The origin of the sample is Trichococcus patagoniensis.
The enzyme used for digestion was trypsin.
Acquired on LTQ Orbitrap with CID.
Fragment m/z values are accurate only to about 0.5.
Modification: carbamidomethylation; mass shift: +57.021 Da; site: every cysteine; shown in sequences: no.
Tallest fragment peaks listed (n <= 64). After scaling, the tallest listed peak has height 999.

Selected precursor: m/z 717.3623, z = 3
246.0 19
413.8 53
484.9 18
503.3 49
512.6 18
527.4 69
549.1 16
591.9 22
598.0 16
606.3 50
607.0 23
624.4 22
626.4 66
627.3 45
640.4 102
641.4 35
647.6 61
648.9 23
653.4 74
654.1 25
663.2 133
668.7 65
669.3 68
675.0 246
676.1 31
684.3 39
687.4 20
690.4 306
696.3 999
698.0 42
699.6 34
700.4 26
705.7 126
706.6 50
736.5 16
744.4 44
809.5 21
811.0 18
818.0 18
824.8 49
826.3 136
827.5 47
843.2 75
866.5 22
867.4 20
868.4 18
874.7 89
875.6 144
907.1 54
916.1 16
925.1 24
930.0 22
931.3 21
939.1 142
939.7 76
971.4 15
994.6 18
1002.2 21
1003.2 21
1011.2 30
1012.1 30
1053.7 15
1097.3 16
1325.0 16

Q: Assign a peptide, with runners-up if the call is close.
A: CIKNM(ox)YAAENIWHSIRK
Posterior probability: 99%

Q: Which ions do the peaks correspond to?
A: 503.3 is y4 | 640.4 is y5 | 527.4 is y8(2+) | 591.9 is y9(2+) | 744.4 is y12(2+) | 874.7 is y14(2+) | 939.1 is y15(2+) | 606.3 is b10(2+) | 826.3 is y6 or b6 | 641.4 is y5 13C

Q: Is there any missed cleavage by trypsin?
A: 2, on the C-terminal side of K3 and R16.

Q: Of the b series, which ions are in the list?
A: b10.

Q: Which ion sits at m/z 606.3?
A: At m/z 606.3: b10(2+), corresponding to the first 10 residues (CIKNMYAAEN), charge 2+.

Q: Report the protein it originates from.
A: Aldehyde-alcohol dehydrogenase (C8U37_1337, A0A2T5I843), residues 78 to 94.